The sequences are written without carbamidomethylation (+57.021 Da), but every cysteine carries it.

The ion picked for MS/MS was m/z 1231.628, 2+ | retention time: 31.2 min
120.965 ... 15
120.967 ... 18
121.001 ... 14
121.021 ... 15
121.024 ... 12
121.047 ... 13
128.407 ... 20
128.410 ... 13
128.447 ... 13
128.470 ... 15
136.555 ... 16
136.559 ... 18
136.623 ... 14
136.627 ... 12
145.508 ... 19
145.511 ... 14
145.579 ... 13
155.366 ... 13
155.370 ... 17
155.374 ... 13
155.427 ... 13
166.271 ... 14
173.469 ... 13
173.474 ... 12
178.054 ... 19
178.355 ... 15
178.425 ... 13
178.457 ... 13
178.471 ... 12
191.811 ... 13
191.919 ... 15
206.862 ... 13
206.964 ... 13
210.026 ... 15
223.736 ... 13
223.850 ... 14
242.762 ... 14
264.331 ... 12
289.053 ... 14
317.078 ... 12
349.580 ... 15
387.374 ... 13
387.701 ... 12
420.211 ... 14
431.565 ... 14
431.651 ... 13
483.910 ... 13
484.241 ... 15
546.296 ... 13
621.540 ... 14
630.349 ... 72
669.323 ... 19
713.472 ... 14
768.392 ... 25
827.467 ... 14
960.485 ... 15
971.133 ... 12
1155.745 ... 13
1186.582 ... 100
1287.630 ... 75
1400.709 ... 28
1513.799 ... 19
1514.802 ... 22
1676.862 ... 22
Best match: GQTAEVTVYLITPEGCLPISGEK (0.90)
Chemical formula: C108H176N26O37S
Monoisotopic mass: 2461.2410 Da
Cleavages seen: 8 of 22
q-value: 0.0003
Order not shown by the fragments: G1-V8, P13-E14, G15-L17, P18-I19, S20-K23
Matched peaks:
120.965 ... 15 (unassigned)
120.967 ... 18 (unassigned)
121.001 ... 14 (unassigned)
121.021 ... 15 (unassigned)
121.024 ... 12 (unassigned)
121.047 ... 13 (unassigned)
128.407 ... 20 (unassigned)
128.410 ... 13 (unassigned)
128.447 ... 13 (unassigned)
128.470 ... 15 (unassigned)
136.555 ... 16 (unassigned)
136.559 ... 18 (unassigned)
136.623 ... 14 (unassigned)
136.627 ... 12 (unassigned)
145.508 ... 19 (unassigned)
145.511 ... 14 (unassigned)
145.579 ... 13 (unassigned)
155.366 ... 13 (unassigned)
155.370 ... 17 (unassigned)
155.374 ... 13 (unassigned)
155.427 ... 13 (unassigned)
166.271 ... 14 (unassigned)
173.469 ... 13 (unassigned)
173.474 ... 12 (unassigned)
178.054 ... 19 (unassigned)
178.355 ... 15 (unassigned)
178.425 ... 13 (unassigned)
178.457 ... 13 (unassigned)
178.471 ... 12 (unassigned)
191.811 ... 13 (unassigned)
191.919 ... 15 (unassigned)
206.862 ... 13 (unassigned)
206.964 ... 13 (unassigned)
210.026 ... 15 (unassigned)
223.736 ... 13 (unassigned)
223.850 ... 14 (unassigned)
242.762 ... 14 (unassigned)
264.331 ... 12 (unassigned)
289.053 ... 14 (unassigned)
317.078 ... 12 (unassigned)
349.580 ... 15 (unassigned)
387.374 ... 13 (unassigned)
387.701 ... 12 (unassigned)
420.211 ... 14 (y4)
431.565 ... 14 (unassigned)
431.651 ... 13 (unassigned)
483.910 ... 13 (unassigned)
484.241 ... 15 (PISGE internal)
546.296 ... 13 (unassigned)
621.540 ... 14 (unassigned)
630.349 ... 72 (y6)
669.323 ... 19 (b7-18)
713.472 ... 14 (unassigned)
768.392 ... 25 (b8-18)
827.467 ... 14 (unassigned)
960.485 ... 15 (y9)
971.133 ... 12 (unassigned)
1155.745 ... 13 (unassigned)
1186.582 ... 100 (y11)
1287.630 ... 75 (y12)
1400.709 ... 28 (y13)
1513.799 ... 19 (y14)
1514.802 ... 22 (y14 M+1)
1676.862 ... 22 (y15)

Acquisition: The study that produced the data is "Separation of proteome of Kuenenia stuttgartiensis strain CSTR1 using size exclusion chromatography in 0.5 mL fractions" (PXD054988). Taxonomy: Candidatus Kuenenia stuttgartensis. Sample details: run type: fraction series; strain: CSTR1; material: cell extract; extract: size exclusion fraction F3 (0.5 mL); fraction: F3. The proteins had been digested by trypsin. The measurements used Orbitrap Fusion as the mass spectrometer and HCD for fragmentation.